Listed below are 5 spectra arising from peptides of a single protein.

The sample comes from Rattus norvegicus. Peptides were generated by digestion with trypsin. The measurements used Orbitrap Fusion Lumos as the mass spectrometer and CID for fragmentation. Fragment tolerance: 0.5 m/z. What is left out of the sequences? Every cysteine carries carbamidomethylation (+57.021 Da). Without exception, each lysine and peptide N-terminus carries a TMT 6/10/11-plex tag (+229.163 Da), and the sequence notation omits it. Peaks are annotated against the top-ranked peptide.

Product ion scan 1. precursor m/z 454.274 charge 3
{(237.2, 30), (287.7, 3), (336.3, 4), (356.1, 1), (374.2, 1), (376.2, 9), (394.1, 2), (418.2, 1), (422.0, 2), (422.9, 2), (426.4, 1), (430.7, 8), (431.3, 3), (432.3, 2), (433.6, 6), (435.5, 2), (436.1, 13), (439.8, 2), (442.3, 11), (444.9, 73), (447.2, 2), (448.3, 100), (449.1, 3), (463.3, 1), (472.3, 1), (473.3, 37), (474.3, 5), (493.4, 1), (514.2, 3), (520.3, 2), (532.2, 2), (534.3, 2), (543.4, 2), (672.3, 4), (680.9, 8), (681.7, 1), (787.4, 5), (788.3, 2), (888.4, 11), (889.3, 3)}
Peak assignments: 237.2 y2^2+, 287.7 y3^2+, 336.3 y4-H2O^2+, 376.2 y1, 436.1 b6-H2O^2+ or b6-NH3^2+, 444.9 b6^2+, 448.3 precursor-H2O^3+, 473.3 y2, 474.3 y2 iso1, 787.4 b5, 788.3 b5 iso1, 888.4 b6, 889.3 b6 iso1
Top candidate: LSLEDTPK [0.99]

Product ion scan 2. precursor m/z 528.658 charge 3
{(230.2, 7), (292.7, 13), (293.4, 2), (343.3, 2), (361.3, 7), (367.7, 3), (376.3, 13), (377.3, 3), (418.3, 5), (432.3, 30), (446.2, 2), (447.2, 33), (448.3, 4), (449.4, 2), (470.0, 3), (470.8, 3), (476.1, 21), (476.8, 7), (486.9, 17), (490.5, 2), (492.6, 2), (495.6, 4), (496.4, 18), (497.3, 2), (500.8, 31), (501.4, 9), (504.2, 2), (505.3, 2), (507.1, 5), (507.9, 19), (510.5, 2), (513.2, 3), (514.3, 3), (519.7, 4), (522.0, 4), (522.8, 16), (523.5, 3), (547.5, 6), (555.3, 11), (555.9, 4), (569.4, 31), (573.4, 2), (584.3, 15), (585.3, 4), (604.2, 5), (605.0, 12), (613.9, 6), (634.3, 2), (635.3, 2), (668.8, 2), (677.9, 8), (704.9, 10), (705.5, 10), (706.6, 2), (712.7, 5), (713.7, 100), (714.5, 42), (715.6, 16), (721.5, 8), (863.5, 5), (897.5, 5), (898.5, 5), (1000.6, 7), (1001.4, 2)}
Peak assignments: 292.7 y3^2+, 361.3 y4^2+, 376.3 y1, 432.3 b3^2+, 447.2 y2, 448.3 y2 iso1, 500.8 b4^2+, 522.8 precursor-H2O^3+, 569.4 b5^2+, 584.3 y3, 585.3 y3 iso1, 721.5 y4, 863.5 b3, 1000.6 b4, 1001.4 b4 iso1
Top candidate: FKEHHAK [0.99]

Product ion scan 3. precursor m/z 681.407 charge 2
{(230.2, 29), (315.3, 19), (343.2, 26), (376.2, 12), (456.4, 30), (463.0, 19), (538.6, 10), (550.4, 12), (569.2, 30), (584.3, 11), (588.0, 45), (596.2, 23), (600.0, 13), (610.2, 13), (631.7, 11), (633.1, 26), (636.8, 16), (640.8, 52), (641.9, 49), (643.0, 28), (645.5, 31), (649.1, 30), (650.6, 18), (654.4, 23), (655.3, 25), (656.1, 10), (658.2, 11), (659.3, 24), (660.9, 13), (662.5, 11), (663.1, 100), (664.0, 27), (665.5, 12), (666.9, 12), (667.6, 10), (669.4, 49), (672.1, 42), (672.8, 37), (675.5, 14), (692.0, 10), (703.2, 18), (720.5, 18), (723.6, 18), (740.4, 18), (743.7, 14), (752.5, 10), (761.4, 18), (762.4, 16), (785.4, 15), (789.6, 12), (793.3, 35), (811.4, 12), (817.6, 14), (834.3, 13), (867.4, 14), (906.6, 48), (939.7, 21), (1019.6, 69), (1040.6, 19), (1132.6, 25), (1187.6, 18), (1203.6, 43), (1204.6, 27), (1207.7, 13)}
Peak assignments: 315.3 a1, 343.2 b1, 456.4 b2, 655.3 a4, 665.5 b4-H2O, 672.1 precursor-H2O^2+, 740.4 b5, 793.3 y7, 811.4 b6, 906.6 y8, 939.7 b7, 1019.6 y9, 1040.6 b8, 1187.6 b9
Top candidate: LLLNGAQTFR [0.99]

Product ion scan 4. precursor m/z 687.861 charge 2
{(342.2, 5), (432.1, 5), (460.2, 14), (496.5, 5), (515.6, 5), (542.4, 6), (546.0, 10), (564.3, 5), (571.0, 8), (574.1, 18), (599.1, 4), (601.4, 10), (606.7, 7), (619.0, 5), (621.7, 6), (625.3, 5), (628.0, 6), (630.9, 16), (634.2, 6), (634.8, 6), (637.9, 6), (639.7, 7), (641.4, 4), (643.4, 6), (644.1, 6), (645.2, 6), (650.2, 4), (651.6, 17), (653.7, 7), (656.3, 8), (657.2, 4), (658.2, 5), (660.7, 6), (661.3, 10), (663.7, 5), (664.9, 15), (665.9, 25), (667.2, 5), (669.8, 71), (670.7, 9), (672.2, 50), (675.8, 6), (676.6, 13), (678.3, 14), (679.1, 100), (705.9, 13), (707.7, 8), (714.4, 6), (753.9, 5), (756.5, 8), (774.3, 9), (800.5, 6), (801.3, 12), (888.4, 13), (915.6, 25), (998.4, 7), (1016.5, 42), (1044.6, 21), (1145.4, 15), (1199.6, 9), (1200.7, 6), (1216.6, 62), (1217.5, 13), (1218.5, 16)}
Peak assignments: 460.2 b2, 601.4 y5, 643.4 b4-H2O, 661.3 b4, 679.1 precursor-H2O^2+, 714.4 y6, 774.3 b5, 801.3 y7, 888.4 b6, 915.6 y8, 1016.5 b7, 1044.6 y9
Top candidate: TENSLNQPSR [0.99]

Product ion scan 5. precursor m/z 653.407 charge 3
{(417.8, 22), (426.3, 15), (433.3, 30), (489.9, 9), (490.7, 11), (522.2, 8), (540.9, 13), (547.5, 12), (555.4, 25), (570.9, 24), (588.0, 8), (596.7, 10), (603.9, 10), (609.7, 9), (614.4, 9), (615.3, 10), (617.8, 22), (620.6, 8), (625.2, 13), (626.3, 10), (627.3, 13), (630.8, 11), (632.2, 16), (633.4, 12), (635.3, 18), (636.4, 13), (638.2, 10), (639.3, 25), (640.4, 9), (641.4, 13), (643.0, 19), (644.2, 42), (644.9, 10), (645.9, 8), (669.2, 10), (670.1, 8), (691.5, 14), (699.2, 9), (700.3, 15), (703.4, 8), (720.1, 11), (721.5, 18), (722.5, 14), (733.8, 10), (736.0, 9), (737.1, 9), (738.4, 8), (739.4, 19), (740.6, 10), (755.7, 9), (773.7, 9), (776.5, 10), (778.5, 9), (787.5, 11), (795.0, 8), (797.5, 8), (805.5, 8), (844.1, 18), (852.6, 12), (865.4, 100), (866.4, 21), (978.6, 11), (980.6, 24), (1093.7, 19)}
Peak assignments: 433.3 y7^2+, 489.9 y8^2+, 490.7 b7^2+, 522.2 y4, 547.5 b8^2+, 555.4 b3, 721.5 b5-H2O, 739.4 b5, 740.6 b5 iso1, 787.5 b12^2+, 844.1 b13^2+, 852.6 b6, 865.4 y7, 866.4 y7 iso1, 978.6 y8, 980.6 b7, 1093.7 b8
Top candidate: LVLPSLQLPVFHIPR [0.99]

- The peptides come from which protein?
  Apolipoprotein B-100 (Apob, Q7TMA5).